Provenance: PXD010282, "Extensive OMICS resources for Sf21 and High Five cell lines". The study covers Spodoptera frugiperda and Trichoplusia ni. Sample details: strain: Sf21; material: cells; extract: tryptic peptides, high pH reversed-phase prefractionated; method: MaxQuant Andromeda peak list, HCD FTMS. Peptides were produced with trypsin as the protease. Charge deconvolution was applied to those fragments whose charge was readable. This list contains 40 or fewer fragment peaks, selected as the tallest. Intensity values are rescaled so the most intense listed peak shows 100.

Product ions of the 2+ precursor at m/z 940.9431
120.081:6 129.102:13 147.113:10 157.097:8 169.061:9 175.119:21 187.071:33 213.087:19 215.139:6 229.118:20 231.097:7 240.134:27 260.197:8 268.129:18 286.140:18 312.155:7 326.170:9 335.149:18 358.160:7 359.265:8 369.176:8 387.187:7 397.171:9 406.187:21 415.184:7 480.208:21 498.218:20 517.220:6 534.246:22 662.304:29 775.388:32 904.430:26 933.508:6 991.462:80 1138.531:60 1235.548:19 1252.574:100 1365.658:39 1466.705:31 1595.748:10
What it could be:
#1 EGVETLNFSELQQAC[Carbamidomethyl]R (prob. 99%)
Chemical formula: C78H125N23O29S; Theoretical neutral mass: 1879.8734 Da; Bond coverage: 14 of 15; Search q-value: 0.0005; Protein: Mitochondrial proton/calcium exchanger protein (LOC118276261, A0A2H1VBJ8); Protein positions: 327-342; Protein's organism: Spodoptera frugiperda; Observed mass: 1879.872 Da
Assignments: y1 +R 175.119, y2 +C[Carbamidomethyl] 335.149, y3 +A 406.187, y4 +Q 534.246, y5 +Q 662.304, y6 +L 775.388, y7 +E 904.430, y8 +S 991.462, y9 +F 1138.531, y10 +N 1252.574, y11 +L 1365.658, y12 +T 1466.705, y13 +E 1595.748, b2 +EG 187.071, b3 +V 286.140, b4 +E 415.184, y4-NH3 517.220, y10-NH3 1235.548, b2-H2O 169.061, b3-H2O 268.129, b4-H2O 397.171, b5-H2O 498.218, a4 387.187, int. GV-CO 129.102, int. GV 157.097, int. ET-H2O 213.087, int. TL 215.139, int. VE 229.118, int. ET 231.097, Imm-F 120.081